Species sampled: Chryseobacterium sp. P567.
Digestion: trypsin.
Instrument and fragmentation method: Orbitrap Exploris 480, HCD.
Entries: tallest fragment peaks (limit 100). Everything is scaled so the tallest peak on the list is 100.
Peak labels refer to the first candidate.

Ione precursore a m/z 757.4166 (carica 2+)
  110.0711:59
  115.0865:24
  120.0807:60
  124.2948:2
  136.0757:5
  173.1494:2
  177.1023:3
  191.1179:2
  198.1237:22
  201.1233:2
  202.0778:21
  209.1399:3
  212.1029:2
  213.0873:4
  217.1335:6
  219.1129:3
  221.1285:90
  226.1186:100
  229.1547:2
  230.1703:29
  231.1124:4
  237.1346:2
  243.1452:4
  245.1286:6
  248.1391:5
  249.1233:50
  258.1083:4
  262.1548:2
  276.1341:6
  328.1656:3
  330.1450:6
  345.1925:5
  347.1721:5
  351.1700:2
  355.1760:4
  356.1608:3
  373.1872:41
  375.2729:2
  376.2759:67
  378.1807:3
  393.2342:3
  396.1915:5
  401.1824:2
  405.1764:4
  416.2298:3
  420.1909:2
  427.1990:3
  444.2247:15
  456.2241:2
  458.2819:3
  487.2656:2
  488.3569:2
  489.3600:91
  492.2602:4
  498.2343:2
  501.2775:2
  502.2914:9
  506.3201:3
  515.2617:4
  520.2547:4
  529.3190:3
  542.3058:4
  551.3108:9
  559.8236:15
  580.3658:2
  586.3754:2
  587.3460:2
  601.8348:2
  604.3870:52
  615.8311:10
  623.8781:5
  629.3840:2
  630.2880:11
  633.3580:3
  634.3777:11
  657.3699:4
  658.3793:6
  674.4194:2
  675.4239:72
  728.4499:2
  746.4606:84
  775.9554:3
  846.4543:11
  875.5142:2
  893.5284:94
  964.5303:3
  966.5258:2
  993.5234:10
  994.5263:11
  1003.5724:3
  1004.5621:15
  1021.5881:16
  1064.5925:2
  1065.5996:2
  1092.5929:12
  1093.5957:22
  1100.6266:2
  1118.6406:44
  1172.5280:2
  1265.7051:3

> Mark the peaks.
376.2759 (y1 +K(tmt)); 489.3600 (y2 +I); 604.3870 (y3 +D); 675.4239 (y4 +A); 746.4606 (y5 +A); 893.5284 (y6 +F); 1021.5881 (y7 +Q); 1118.6406 (y8 +P); 559.8236 (y8++); 1265.7051 (y9 +F); 633.3580 (y9++); 249.1233 (b2 +TF); 396.1915 (b3 +F); 586.3754 (y3-H2O); 728.4499 (y5-H2O); 875.5142 (y6-H2O); 1003.5724 (y7-H2O); 1004.5621 (y7-NH3); 502.2914 (y7-H2O++); 1100.6266 (y8-H2O); 551.3108 (y8-NH3++); 231.1124 (b2-H2O); 378.1807 (b3-H2O); 221.1285 (a2); 191.1179 (internal FA-CO); 198.1237 (internal PQ-CO); 217.1335 (internal FP-CO); 219.1129 (internal FA); 226.1186 (internal PQ); 245.1286 (internal FP); 248.1391 (internal QF-CO); 258.1083 (internal AAD); 276.1341 (internal QF); 347.1721 (internal QFA); 373.1872 (internal FPQ); 405.1764 (internal FAAD); 444.2247 (internal PQFA); 515.2617 (internal PQFAA); 520.2547 (internal FFPQ); 630.2880 (internal PQFAAD); 120.0807 (immonium F); 230.1703 (tag ion)

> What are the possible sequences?
TFFPQFAADIK(tmt)
Match probability: 0.99

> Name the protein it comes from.
NAD(P)H-dependent oxidoreductase (EG352_20035, A0A1Z3W8J3, Chryseobacterium indologenes), residues 127 to 137 (other genes whose proteins hold it: 1).